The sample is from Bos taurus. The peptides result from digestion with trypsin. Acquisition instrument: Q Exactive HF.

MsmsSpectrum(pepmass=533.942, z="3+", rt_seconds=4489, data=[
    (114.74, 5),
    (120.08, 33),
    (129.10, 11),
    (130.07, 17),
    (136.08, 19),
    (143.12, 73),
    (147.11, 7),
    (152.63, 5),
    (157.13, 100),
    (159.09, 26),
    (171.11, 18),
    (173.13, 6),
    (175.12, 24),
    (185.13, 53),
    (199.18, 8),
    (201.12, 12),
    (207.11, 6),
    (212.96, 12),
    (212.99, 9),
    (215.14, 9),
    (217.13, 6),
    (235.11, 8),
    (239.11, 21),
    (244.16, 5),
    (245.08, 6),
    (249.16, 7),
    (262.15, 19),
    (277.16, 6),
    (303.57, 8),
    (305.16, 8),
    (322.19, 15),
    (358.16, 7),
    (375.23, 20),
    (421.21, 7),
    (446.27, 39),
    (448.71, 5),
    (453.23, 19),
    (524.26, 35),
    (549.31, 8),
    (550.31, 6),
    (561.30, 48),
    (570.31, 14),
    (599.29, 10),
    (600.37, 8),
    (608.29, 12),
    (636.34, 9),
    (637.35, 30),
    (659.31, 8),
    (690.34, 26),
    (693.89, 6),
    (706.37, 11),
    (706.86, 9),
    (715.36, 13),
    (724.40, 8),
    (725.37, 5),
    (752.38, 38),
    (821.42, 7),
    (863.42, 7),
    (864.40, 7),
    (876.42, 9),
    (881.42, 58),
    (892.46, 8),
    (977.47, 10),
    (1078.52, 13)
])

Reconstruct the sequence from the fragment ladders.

The precursor sits at m/z 533.942 with charge 3+, so the neutral mass is 1598.804 Da.

y series, reading in from the C-terminus, initial value water plus a proton (19.018):
y1 175.12: +156.10 = R
y2 262.15: +87.03 = S
y3 375.23: +113.08 = L/I
y4 446.27: +71.04 = A
y5 561.30: +115.03 = D
y6 690.34: +129.04 = E
y7 876.42: +186.08 = W
y8 977.47: +101.05 = T
y9 1078.52: +101.05 = T
Intact peptide (MH+) less the final y ion: 521.29 = a gap of unknown composition

The b ions, taken from the N-terminus, build up from a proton (1.007):
b2 171.11: +170.10 = a gap (could be A + V, or G + L/I, in either order)
b? 724.40: +553.29 = a gap of unknown composition

From b 171.11, y 1078.52 and the neutral mass: 351.19 = a gap of unknown composition

Together the steps give <170.10><351.19>TTWEDALSR, with each open stretch written as its mass. Read L as L or I.

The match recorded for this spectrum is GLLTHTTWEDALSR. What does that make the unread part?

The gap of 170.10 is GL, calculated 170.106.
The gap of 351.19 is LTH, calculated 351.191.
The whole peptide comes to 1598.805 Da, against 1598.804 measured.

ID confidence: very strong
Peaks accounted for: y1 175.12; y2 262.15; y3 375.23; y4 446.27; y5 561.30; y6 690.34; y7 876.42; y8 977.47; y9 1078.52; y10^2+ 608.29; y12^2+ 715.36; b2 171.11; b7 724.40; y10-H2O^2+ 599.29; y12-NH3^2+ 706.86; b8-H2O 892.46; a2 143.12; W immonium 159.09